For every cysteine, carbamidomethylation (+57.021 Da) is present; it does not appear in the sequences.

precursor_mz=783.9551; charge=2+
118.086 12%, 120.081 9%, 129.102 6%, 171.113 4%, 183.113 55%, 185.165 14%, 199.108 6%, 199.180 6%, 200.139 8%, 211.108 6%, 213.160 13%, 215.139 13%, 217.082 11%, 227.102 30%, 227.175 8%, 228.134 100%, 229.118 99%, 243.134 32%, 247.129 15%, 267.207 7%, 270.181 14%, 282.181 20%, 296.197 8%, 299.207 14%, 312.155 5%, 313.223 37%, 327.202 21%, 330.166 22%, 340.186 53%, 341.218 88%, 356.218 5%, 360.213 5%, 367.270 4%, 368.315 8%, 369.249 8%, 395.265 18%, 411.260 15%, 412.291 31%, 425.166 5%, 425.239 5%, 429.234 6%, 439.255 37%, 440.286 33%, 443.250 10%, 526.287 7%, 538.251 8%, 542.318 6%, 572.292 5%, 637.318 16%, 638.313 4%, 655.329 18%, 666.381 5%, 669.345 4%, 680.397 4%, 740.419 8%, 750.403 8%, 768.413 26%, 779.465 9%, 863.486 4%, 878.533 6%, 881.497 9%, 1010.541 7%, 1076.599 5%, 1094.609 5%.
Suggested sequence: AGVLVPELVSELLEV
Certainty: very high
Also possible: none found
From protein: NAD-dependent protein deacylase (npdA, B6ELV2)
Location: 223-237
Order not shown by the fragments: A1-V3, P6-E7, S10-E11
Fragment matches: 118.09 y1, 200.14 a3, 228.13 b3, 229.12 y2-18, 247.13 y2, 270.18 internal GVL, 312.16 internal SEL-18, 313.22 a4, 330.17 internal SEL, 340.19 internal PEL, 341.22 b4, 356.22 internal ELL, 360.21 y3, 369.25 internal GVLV, 412.29 a5, 429.23 internal ELVS, 439.26 internal LVPE, 440.29 b5, 443.25 internal SELL, 526.29 internal PELVS, 655.33 internal PELVSE, 666.38 b7, 779.47 b8, 878.53 b9, 1076.60 b11-18, 1094.61 b11

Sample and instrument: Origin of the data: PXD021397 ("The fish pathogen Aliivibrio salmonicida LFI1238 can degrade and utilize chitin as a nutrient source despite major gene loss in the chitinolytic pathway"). The sample originates from Aliivibrio salmonicida LFI1238. Conditions of this sample: strain: LFI1238; medium: minimal medium with 1% beta-chitin as sole carbon source; time: mid-exponential phase. Proteins were subjected to digestion with trypsin. Instrument: Q Exactive (fragmentation by HCD).